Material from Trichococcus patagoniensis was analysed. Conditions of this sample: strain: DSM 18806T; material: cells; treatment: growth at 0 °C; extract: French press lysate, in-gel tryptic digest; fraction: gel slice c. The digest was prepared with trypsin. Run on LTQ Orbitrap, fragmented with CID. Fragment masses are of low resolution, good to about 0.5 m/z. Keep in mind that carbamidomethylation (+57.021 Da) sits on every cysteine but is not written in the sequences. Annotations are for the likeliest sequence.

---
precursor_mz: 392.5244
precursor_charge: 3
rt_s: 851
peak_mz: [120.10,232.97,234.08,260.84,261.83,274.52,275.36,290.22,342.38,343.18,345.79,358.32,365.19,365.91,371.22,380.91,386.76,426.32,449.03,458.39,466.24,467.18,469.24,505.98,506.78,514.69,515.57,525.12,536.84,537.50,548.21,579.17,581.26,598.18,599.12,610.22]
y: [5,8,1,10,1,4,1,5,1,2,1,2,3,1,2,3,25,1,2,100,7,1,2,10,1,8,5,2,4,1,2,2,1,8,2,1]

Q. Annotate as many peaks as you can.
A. 232.97 -> a2 | 343.18 -> y5++ | 386.76 -> precursor-H2O+++ | 458.39 -> y7++ | 505.98 -> y8-H2O++ | 514.69 -> y8++ | 548.21 -> y4

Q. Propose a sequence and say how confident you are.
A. FLTEHPEM[Oxidation]R [probable, 95%]

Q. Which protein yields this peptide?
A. Protein RecA (recA, A0A2T5ILH1), residues 310 to 318.

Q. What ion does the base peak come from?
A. The peak at m/z 458.39 is y7++: the last 7 residues (TEHPEMR), charge 2+.

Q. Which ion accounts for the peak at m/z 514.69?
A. The signal at m/z 514.69 is annotated y8++: the last 8 residues (LTEHPEMR), charge 2+.

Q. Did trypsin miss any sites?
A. None.